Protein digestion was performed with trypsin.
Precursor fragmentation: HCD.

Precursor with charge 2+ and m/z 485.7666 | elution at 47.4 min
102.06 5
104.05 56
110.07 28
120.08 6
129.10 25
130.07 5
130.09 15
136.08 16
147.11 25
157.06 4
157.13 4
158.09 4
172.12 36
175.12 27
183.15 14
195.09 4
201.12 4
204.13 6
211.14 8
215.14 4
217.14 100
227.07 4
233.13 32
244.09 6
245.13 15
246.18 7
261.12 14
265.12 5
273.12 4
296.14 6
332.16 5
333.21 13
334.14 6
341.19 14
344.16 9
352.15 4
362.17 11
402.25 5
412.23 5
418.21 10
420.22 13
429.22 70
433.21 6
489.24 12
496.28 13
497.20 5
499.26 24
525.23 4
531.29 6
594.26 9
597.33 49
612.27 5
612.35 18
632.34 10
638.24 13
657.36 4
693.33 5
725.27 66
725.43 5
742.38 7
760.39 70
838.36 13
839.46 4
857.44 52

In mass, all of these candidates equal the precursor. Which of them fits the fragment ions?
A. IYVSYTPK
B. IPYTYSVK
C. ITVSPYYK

Answer: B
Matches among the b and y ions: 3 for A, 9 for B and 4 for C.

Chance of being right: 99%
Matched peaks:
129.10: y1-H2O
130.09: y1-NH3
136.08: Y immonium
147.11: y1
183.15: a2
211.14: b2
246.18: y2
333.21: y3
334.14: int. TYS-H2O
344.16: int. PYT-H2O
352.15: int. TYS
362.17: int. PYT
420.22: y7-H2O(2+)
429.22: y7(2+)
496.28: y4
597.33: y5
612.27: int. PYTYS
742.38: y6-H2O
760.39: y6
857.44: y7